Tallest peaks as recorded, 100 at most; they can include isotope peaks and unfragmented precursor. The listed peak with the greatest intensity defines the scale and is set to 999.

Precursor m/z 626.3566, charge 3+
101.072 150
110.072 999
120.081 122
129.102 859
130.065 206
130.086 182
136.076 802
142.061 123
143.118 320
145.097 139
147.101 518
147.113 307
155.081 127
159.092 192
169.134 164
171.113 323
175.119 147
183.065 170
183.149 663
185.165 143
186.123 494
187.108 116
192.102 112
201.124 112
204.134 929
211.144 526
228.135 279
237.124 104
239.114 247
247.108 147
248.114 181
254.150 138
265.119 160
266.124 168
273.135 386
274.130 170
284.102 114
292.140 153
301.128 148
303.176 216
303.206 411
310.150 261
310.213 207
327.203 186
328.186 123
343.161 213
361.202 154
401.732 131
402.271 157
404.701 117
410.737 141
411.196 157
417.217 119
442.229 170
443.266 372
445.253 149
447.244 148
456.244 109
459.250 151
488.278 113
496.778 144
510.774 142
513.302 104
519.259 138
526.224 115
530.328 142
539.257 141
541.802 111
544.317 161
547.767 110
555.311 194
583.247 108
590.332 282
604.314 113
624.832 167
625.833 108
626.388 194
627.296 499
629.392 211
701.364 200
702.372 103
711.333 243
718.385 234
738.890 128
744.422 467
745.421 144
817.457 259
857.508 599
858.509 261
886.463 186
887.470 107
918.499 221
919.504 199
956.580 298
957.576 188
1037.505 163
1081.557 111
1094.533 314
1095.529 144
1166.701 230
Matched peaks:
y1 147.11
y2 204.13
y3 303.21
y4 402.27
y5 530.33
y6 629.39
y7 744.42
y8 857.51
y9 956.58
y11 1166.70
b3 310.15
b4 411.20
b5 526.22
b6 583.25
b7 711.33
b8 2+ 404.70
b10 2+ 510.77
y1-H2O 129.10
y1-NH3 130.09
y2-H2O 186.12
y2-NH3 187.11
y5-NH3 513.30
b2-H2O 155.08
b3-H2O 292.14
a2 145.10
internal PLV 310.21
internal VQV 327.20
internal VLD 328.19
internal DVQ 343.16
internal DVQV 442.23
internal LDVQ 456.24
Imm-Q 101.07
Imm-H 110.07
y7 isotope 745.42
y8 isotope 858.51
y9 isotope 957.58
Proposed peptide: ATHTDGKPLVLDVQVVGK (prob. 0.99)
Monoisotopic mass: 1876.0418 Da
Matched intensity: 42%
Backbone bonds with an ion: 15 of 17
Source protein: TmcB/TmcC TPR repeats domain-containing protein (CHLRE_01g003950v5, A0A2K3E4X2)
Location: 1277-1294
Neutral mass: 1876.048 Da
Residues the ladder does not order: A1-H3

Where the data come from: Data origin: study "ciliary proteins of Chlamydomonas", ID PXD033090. Derived from Chlamydomonas reinhardtii. Recorded for this sample: strain: 21gr (CC-1690, mt+); genotype: wild type; material: cilia. The proteins underwent trypsin digestion. Fragment spectra were generated by HCD and measured on Q Exactive HF.